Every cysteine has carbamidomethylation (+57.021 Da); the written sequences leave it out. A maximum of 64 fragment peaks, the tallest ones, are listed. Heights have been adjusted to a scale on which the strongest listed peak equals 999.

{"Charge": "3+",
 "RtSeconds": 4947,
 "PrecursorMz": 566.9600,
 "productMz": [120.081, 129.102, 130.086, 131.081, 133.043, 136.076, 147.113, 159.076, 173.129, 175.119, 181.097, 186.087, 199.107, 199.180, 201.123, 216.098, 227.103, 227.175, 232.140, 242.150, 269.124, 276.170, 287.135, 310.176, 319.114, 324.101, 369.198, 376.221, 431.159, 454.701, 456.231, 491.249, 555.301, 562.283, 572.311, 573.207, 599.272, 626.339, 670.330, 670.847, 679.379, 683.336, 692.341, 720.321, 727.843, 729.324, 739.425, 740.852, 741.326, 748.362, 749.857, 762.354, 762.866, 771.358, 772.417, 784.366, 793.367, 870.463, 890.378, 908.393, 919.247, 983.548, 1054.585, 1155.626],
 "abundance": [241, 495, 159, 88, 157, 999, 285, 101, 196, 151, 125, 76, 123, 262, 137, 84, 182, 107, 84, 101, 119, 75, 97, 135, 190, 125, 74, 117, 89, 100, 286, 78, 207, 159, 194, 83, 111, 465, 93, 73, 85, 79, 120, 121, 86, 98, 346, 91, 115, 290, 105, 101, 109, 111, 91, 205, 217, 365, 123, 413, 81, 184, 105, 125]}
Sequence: ASQAGQTALMLAVSHGR as its M+1 isotope
Conf.: favoured, 75%
Next best: ASQAGQ[Deamidated]TALMLAVSHGR (outside chance, 15%)
Marked peaks, assuming the first: 626.339 y6; 870.463 y8; 739.425 y7; 456.231 y4; 555.301 y5; 983.548 y9; 175.119 y1; 1155.626 y11; 269.124 b3-18; 1054.585 y10; 159.076 b2; 287.135 b3; 131.081 a2; 232.140 y2; 369.198 y3

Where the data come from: This sample is of Homo sapiens origin. Proteins were digested with trypsin. Acquired with HCD fragmentation.